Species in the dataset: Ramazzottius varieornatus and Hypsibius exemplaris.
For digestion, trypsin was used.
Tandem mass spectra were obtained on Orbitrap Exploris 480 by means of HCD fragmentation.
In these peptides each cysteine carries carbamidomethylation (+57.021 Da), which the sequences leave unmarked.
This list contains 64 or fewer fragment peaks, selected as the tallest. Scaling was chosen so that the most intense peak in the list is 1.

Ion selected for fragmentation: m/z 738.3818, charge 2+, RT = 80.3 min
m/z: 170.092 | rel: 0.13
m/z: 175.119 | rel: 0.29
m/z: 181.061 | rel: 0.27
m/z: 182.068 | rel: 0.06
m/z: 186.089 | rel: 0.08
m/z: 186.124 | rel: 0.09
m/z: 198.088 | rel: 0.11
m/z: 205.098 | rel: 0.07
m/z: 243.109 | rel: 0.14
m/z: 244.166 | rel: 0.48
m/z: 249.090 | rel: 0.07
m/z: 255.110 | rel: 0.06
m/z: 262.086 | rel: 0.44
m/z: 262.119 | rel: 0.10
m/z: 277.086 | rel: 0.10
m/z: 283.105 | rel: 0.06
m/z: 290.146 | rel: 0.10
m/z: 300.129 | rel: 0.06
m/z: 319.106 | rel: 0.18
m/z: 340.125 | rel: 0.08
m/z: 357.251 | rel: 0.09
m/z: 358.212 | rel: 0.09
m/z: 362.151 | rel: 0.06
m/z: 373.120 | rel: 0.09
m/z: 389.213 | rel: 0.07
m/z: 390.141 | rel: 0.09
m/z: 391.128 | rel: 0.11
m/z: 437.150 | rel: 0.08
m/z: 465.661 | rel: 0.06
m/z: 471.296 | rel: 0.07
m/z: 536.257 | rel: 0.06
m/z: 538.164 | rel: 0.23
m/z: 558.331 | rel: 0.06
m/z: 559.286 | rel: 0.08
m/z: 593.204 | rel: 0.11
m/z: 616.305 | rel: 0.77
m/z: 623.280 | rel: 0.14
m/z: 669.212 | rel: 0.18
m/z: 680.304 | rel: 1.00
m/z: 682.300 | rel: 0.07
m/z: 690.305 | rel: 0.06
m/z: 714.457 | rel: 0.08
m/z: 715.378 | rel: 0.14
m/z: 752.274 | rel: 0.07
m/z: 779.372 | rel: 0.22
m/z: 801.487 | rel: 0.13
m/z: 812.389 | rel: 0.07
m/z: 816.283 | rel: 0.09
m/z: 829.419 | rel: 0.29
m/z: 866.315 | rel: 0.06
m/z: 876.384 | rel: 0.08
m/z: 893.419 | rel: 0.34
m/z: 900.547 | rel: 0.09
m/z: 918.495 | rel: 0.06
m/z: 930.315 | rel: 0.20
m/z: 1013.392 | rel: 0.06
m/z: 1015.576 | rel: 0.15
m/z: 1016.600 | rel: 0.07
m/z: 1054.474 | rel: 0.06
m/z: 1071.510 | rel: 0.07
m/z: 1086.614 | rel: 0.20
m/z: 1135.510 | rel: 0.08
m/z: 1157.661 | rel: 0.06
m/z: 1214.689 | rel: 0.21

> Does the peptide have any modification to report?
Yes, it carries oxidation on M2.

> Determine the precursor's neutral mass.
The m/z less the proton mass (1.00728), all multiplied by 2, is 1474.749 Da.

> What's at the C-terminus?
That is lysine (K).

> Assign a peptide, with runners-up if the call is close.
NM(ox)GAADVSPIFIPK (confidence 99%)

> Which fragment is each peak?
244.166 = y2 +PK, 357.251 = y3 +I, 714.457 = y6 +PIF, 801.487 = y7 +S, 900.547 = y8 +V, 1015.576 = y9 +D, 1086.614 = y10 +A, 1157.661 = y11 +A, 1214.689 = y12 +G, 262.086 = b2 +NM(ox), 319.106 = b3 +G, 390.141 = b4 +A, 198.088 = b2-CH4SO, 255.110 = b3-CH4SO, 373.120 = b4-NH3, 362.151 = a4, 358.212 = internal PIF, 471.296 = internal PIFI

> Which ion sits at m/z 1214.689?
The peak at m/z 1214.689 belongs to y12, i.e. the last 12 residues (GAADVSPIFIPK), charge 1+.

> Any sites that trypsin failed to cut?
None.

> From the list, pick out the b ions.
b2, b3 and b4.